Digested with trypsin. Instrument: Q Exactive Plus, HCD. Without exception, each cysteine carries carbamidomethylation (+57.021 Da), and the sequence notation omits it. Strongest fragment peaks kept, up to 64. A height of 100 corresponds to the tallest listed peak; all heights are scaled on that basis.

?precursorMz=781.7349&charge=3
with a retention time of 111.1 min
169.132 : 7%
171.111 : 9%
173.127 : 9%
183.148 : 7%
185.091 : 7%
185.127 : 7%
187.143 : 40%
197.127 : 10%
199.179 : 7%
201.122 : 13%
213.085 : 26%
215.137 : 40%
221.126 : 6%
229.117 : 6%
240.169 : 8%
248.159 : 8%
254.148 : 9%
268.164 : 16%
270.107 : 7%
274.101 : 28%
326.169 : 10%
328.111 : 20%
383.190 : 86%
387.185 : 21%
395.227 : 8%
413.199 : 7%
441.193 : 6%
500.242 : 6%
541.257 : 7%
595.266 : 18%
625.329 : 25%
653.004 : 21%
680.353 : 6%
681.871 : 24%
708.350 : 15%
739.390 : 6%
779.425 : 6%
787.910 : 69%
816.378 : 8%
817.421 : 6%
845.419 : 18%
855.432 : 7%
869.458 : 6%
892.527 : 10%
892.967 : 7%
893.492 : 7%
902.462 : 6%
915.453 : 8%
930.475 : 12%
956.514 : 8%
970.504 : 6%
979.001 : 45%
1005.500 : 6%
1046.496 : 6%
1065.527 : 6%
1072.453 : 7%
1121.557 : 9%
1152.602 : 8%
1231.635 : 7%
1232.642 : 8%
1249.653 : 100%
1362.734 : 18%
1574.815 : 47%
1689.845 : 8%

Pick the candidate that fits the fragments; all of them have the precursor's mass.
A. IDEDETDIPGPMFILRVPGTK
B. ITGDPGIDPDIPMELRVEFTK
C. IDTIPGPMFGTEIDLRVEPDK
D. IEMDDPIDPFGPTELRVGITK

Answer: B, ITGDPGIDPDIPMELRVEFTK. The matched b and y ions number 2 for A, 18 for B, 2 for C and 1 for D.

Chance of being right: 99%
Explained peaks:
y10 1249.65
int DPGI 383.19
y13++ 787.91
y13 1574.82
y17++ 979.00
b2 215.14
a2 187.14
int TGD 274.10
int DP 213.09
y10++ 625.33
y11++ 681.87
b4 387.19
int DPD 328.11
y11 1362.73
y14++ 845.42
int PGIDPD 595.27
int PGI 268.16
int ID-CO 201.12
y16++ 930.48
int IDP 326.17
y7 892.53
b2-H2O 197.13
b3-H2O 254.15
int GI 171.11
y14 1689.85
y3 395.23
y10-H2O isotope 1232.64
y2 248.16
y9 1152.60
b6 541.26
y10-H2O 1231.64
int DP-CO 185.09
y15-H2O++ 892.97
int GDP 270.11
int IDPD 441.19
y12++ 739.39
int ID 229.12